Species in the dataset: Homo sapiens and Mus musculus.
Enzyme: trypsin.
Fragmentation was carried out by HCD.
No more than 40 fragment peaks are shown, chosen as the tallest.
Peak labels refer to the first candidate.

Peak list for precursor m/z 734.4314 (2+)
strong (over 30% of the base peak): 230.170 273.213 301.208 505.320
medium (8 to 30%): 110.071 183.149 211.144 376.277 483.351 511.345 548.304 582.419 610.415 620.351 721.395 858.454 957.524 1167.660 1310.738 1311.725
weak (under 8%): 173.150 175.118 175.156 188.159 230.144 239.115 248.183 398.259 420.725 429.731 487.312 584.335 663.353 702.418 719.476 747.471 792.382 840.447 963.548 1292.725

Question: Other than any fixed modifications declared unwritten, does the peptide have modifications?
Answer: Yes. The peptide carries the following: a TMT 6/10/11-plex tag on the N-terminus and a TMT 6/10/11-plex tag on K9.

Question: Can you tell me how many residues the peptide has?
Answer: It has 9 residues.

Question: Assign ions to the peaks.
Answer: y1 = 376.277, y2 = 505.320, y3 = 620.351, y4 = 721.395, y5 = 858.454, y5++ = 429.731, y6 = 957.524, y8 = 1167.660, y8++ = 584.335, b1 = 301.208, b2 = 398.259, b3 = 511.345, b4 = 610.415, b5 = 747.471, b7 = 963.548, y2-H2O = 487.312, y5-H2O = 840.447, y5-H2O++ = 420.725, a1 = 273.213, a3 = 483.351, a4 = 582.419, a5 = 719.476, int PI-CO = 183.149, int PI = 211.144, int HT = 239.115, H immonium = 110.071, cleaved tag = 230.170

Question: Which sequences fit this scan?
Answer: {"(tmt)-APIVHTDEK(tmt)": 0.99}

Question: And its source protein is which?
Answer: Nuclear pore membrane glycoprotein 210 (Nup210, Q9QY81, Mus musculus), residues 1329 to 1337.